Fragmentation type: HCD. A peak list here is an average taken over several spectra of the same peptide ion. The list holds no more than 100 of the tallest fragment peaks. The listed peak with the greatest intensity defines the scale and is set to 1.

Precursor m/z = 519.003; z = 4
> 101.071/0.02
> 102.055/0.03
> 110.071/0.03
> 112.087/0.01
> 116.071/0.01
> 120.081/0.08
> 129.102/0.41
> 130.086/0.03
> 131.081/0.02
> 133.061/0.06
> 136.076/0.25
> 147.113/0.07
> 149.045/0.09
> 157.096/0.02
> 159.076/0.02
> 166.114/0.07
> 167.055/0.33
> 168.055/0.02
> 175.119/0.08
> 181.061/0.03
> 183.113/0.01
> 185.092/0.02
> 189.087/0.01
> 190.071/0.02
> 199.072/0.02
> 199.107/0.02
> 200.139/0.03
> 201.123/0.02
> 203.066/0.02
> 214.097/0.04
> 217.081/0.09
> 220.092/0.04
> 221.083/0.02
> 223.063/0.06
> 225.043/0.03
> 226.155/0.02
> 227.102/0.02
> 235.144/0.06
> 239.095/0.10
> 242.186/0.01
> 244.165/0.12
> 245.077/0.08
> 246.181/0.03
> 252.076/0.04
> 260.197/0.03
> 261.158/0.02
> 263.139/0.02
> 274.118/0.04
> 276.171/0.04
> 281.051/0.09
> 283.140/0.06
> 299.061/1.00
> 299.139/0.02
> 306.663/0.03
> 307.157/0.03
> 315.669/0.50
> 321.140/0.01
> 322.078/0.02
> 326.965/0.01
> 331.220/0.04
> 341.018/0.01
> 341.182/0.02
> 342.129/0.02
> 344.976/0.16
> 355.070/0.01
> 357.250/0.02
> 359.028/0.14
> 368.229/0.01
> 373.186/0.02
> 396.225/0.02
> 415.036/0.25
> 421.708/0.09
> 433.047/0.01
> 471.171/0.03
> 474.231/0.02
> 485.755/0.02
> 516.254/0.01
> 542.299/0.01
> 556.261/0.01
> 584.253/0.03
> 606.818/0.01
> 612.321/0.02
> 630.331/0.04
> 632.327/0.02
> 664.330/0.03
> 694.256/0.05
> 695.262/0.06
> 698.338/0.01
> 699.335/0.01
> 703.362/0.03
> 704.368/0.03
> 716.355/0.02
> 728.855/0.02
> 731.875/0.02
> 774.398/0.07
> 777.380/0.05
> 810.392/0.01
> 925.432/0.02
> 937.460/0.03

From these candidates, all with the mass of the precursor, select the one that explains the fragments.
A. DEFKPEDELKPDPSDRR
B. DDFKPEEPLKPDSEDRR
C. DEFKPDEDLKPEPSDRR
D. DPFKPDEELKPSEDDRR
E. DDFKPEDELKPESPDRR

DEFKPEDELKPDPSDRR, candidate A. b and y ions matched in the spectrum: 14 for A, 4 for B, 9 for C, 3 for D and 5 for E.

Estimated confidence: 0.99
Fragment ions: E immonium 102.06, R-NH3 immonium 112.09, F immonium 120.08, y2(2+) 166.11, y1 175.12, a2 217.08, b2 245.08, y5-H2O(2+) 306.66, y5-NH3(2+) 307.16, y5(2+) 315.67, y2 331.22, int(KPD) 341.18, int(PED) 342.13, y6(2+) 373.19, y7(2+) 421.71, int(PEDE) 471.17, y8(2+) 485.76, y4-NH3 516.25, y9(2+) 542.30, int(PEDEL) 584.25, y10(2+) 606.82, y5-H2O 612.32, y5 630.33, y11(2+) 664.33, y12(2+) 728.86, y13(2+) 777.38